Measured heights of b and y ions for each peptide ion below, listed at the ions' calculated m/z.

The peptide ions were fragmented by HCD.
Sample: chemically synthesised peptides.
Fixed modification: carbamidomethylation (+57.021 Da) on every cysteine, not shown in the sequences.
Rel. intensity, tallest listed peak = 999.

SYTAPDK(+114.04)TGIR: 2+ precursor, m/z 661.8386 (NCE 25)
    [175.119,20] (y1)
    [251.103,140] (b2)
    [345.224,20] (y3)
    [352.150,180] (b3)
    [423.187,50] (b4)
    [446.272,40] (y4)
    [450.749,370] (y7^2)
    [486.267,180] (y8^2)
    [536.791,190] (y9^2)
    [618.323,30] (y10^2)
    [688.410,30] (y5)
    [803.437,30] (y6)
    [900.490,999] (y7)
    [971.527,200] (y8)
    [1072.575,230] (y9)

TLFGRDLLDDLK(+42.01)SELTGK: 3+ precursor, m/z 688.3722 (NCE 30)
    [147.113,100] (y1)
    [204.134,190] (y2)
    [215.139,390] (b2)
    [305.182,170] (y3)
    [402.727,160] (y7^2)
    [418.266,130] (y4)
    [459.269,100] (y8^2)
    [547.309,80] (y5)
    [573.793,30] (b10^2)
    [574.296,30] (y10^2)
    [634.341,699] (y6)
    [690.357,30] (b6)
    [803.441,140] (b7)
    [804.446,519] (y7)
    [851.455,180] (y15^2)
    [917.530,150] (y8)
    [924.989,999] (y16^2)
    [1031.552,80] (b9)
    [1032.557,170] (y9)
    [1146.579,290] (b10)
    [1147.584,310] (y10)
    [1259.663,130] (b11)
    [1260.668,100] (y11)

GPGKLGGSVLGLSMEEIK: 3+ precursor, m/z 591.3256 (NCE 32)
    [147.113,90] (y1)
    [155.081,30] (b2)
    [212.103,30] (b3)
    [260.197,140] (y2)
    [327.682,20] (b8^2)
    [340.198,120] (b4)
    [377.216,60] (b9^2)
    [389.239,90] (y3)
    [425.223,20] (y7^2)
    [433.758,20] (b10^2)
    [453.282,80] (b5)
    [462.269,20] (b11^2)
    [510.303,90] (b6)
    [518.282,120] (y4)
    [567.325,50] (b7)
    [649.323,250] (y5)
    [654.357,340] (b8)
    [736.355,789] (y6)
    [753.425,799] (b9)
    [809.448,20] (y16^2)
    [849.439,220] (y7)
    [866.509,90] (b10)
    [906.460,999] (y8)
    [923.531,240] (b11)
    [1019.544,200] (y9)

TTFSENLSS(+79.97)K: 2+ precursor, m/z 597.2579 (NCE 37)
    [147.113,849] (y1)
    [203.103,999] (b2)
    [844.345,240] (y7)

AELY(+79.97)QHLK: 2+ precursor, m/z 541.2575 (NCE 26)
    [147.113,120] (y1)
    [201.087,649] (b2)
    [260.197,90] (y2)
    [314.171,100] (b3)
    [384.676,20] (y5^2)
    [397.256,90] (y3)
    [441.218,999] (y6^2)
    [505.739,200] (y7^2)
    [525.314,130] (y4)
    [557.201,50] (b4)
    [685.259,20] (b5)
    [768.344,599] (y5)
    [822.318,70] (b6)
    [881.428,869] (y6)
    [935.402,100] (b7)
    [1010.471,20] (y7)

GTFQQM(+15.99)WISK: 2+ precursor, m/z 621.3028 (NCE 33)
    [147.113,260] (y1)
    [159.076,160] (b2)
    [234.145,999] (y2)
    [347.229,260] (y3)
    [434.203,30] (b4)
    [468.734,50] (y7^2)
    [533.308,350] (y4)
    [542.268,60] (y8^2)
    [562.262,30] (b5)
    [680.344,360] (y5)
    [709.297,50] (b6)
    [808.402,470] (y6)
    [895.377,20] (b7)
    [936.461,260] (y7)
    [1083.529,120] (y8)

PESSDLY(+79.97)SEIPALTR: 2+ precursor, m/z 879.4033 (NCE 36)
    [175.119,230] (y1)
    [227.103,500] (b2)
    [276.167,90] (y2)
    [314.135,210] (b3)
    [389.251,30] (y3)
    [516.194,260] (b5)
    [557.341,999] (y5)
    [670.425,250] (y6)
    [799.467,120] (y7)
    [872.307,30] (b7)
    [886.499,490] (y8)
    [1088.382,30] (b9)
    [1129.529,370] (y9)
    [1242.613,260] (y10)
    [1357.640,110] (y11)
    [1444.672,80] (y12)
    [1531.704,120] (y13)

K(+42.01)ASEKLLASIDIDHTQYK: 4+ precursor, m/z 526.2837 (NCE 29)
    [147.113,230] (y1)
    [242.150,230] (b2)
    [310.176,120] (y2)
    [329.182,100] (b3)
    [338.674,90] (y5^2)
    [350.205,130] (b6^2)
    [396.188,40] (y6^2)
    [406.747,120] (b7^2)
    [438.235,30] (y3)
    [452.730,180] (y7^2)
    [458.225,100] (b4)
    [510.243,240] (y8^2)
    [539.282,160] (y4)
    [548.970,80] (y14^3)
    [566.785,220] (y9^2)
    [586.320,210] (b5)
    [599.838,40] (b11^2)
    [610.301,519] (y10^2)
    [620.995,529] (y16^3)
    [644.674,340] (y17^3)
    [645.820,999] (y11^2)
    [676.341,160] (y5)
    [699.404,330] (b6)
    [702.362,390] (y12^2)
    [758.904,130] (y13^2)
    [791.368,180] (y6)
    [812.488,40] (b7)
    [904.452,110] (y7)
    [1019.479,240] (y8)

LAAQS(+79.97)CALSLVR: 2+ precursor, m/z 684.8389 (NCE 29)
    [175.119,549] (y1)
    [185.128,659] (b2)
    [256.166,260] (b3)
    [274.187,230] (y2)
    [384.224,150] (b4)
    [387.271,330] (y3)
    [474.303,999] (y4)
    [557.260,330] (y9^2)
    [587.388,589] (y5)
    [592.778,440] (y10^2)
    [628.297,290] (y11^2)
    [658.425,410] (y6)
    [818.455,579] (y7)
    [985.454,729] (y8)
    [1184.549,220] (y10)

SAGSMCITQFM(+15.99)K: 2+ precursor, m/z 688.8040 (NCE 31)
    [147.113,240] (y1)
    [159.076,589] (b2)
    [216.098,280] (b3)
    [294.148,260] (y2)
    [303.130,230] (b4)
    [434.170,90] (b5)
    [441.217,450] (y3)
    [472.222,90] (y7^2)
    [537.743,80] (y8^2)
    [569.275,250] (y4)
    [594.201,20] (b6)
    [609.769,30] (y10^2)
    [670.323,999] (y5)
    [783.407,529] (y6)
    [943.438,999] (y7)
    [1074.478,340] (y8)
    [1161.510,90] (y9)
    [1218.532,270] (y10)

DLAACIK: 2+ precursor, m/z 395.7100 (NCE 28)
    [147.113,26] (y1)
    [229.118,230] (b2)
    [260.197,90] (y2)
    [300.155,26] (b3)
    [420.228,115] (y3)
    [491.265,269] (y4)
    [562.302,999] (y5)

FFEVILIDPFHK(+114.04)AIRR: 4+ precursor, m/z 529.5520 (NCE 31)
    [175.119,60] (y1)
    [295.144,70] (b2)
    [379.243,10] (y5^2)
    [380.225,110] (y8^3)
    [418.567,20] (y9^3)
    [424.187,90] (b3)
    [447.773,60] (y6^2)
    [521.307,60] (y7^2)
    [523.255,70] (b4)
    [569.833,999] (y8^2)
    [627.347,260] (y9^2)
    [636.339,50] (b5)
    [683.889,330] (y10^2)
    [740.431,330] (y11^2)
    [796.973,190] (y12^2)
    [846.507,60] (y13^2)

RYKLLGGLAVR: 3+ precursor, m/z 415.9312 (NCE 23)
    [281.179,91] (b4^2)
    [337.721,454] (b5^2)
    [343.221,91] (y7^2)
    [345.224,182] (y3)
    [448.267,182] (b3)
    [515.330,182] (y5)
    [561.351,182] (b4)
    [572.352,999] (y6)
    [685.436,182] (y7)

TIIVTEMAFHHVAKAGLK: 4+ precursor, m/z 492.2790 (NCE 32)
    [147.113,153] (y1)
    [215.139,367] (b2)
    [260.197,41] (y2)
    [317.218,71] (y3)
    [328.223,61] (b3)
    [388.255,82] (y4)
    [412.261,51] (y8^2)
    [427.292,10] (b4)
    [480.791,112] (y9^2)
    [513.942,20] (y14^3)
    [516.350,51] (y5)
    [554.325,82] (y10^2)
    [587.388,122] (y6)
    [589.843,184] (y11^2)
    [655.364,398] (y12^2)
    [686.456,82] (y7)
    [690.361,20] (b12^2)
    [719.885,235] (y13^2)
    [770.409,999] (y14^2)
    [819.943,224] (y15^2)
    [823.515,204] (y8)
    [960.574,82] (y9)
    [1107.642,20] (y10)